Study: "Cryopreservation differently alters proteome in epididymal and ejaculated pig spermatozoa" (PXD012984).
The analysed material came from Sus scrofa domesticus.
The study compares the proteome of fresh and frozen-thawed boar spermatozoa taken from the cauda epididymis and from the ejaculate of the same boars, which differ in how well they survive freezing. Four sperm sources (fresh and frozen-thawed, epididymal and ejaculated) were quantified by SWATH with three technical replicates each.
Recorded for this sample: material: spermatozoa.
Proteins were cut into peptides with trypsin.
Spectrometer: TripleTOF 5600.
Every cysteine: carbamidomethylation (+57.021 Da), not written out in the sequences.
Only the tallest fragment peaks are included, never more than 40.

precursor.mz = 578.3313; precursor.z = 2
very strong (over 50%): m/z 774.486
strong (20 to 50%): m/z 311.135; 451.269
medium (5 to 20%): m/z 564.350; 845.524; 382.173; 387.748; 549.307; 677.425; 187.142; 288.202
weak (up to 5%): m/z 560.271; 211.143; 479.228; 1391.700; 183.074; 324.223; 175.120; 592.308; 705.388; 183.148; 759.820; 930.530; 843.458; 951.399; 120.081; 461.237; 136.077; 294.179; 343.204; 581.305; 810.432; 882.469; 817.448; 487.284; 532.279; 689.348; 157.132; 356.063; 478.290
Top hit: [Gln->pyro-Glu]-QAQAPIIYLR
P(correct): 99%
Mods: cyclisation to pyroglutamate on the N-terminus | Elemental formula: C54H86N14O14 | Monoisotopic mass: 1154.6448 Da | Error: +2.8 ppm | Matched intensity: 79% | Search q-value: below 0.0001 | Precursor neutral mass: 1154.648 Da | Residues the ladder does not order: Q1-A2
Peak identities: 774.49 [y6], 311.14 [b3], 451.27 [y3], 564.35 [y4], 845.52 [y7], 382.17 [b4], 387.75 [y6 2+], 677.43 [y5], 288.20 [y2], 211.14 [int(PI)], 479.23 [b5], 183.07 [b2], 175.12 [y1], 592.31 [b6], 705.39 [b7], 183.15 [int(PI-CO)], 136.08 [imm Y]